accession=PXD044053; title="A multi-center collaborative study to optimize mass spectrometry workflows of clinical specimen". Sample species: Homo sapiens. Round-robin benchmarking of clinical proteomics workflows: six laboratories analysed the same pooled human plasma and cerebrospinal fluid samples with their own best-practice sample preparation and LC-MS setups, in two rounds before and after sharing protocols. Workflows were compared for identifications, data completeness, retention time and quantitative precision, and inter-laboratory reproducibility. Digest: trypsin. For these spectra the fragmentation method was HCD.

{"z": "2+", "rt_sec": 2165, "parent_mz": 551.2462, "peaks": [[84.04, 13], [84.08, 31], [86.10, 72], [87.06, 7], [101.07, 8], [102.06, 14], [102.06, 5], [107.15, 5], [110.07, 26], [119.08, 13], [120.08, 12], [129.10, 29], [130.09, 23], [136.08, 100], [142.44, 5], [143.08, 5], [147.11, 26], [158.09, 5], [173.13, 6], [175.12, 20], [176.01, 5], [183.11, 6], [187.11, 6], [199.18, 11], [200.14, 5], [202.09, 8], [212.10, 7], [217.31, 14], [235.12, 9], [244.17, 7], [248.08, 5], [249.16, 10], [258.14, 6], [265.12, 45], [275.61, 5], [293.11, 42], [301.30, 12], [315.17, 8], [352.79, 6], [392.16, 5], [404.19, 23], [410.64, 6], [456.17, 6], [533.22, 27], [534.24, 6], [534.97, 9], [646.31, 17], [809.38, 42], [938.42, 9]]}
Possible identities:
1) YEYLEGGDR, probability 99%
Theoretical neutral mass: 1100.4775 Da | Precursor error: +0.4 ppm | Share of listed intensity explained: 55% | Bond coverage: 6 of 8 | Organism: Homo sapiens | Neutral mass: 1100.478 Da | Order taken from the database: G6-D8
Annotated peaks:
- 136.08: imm. Y
- 86.10: imm. L/I
- 265.12: a2
- 809.38: y7
- 293.11: b2
- 533.22: y5
- 404.19: y4
- 175.12: y1
- 646.31: y6
- 102.06: imm. E
- 84.04: imm. E-H2O
- 938.42: y8
- 456.17: b3
- 158.09: y1-NH3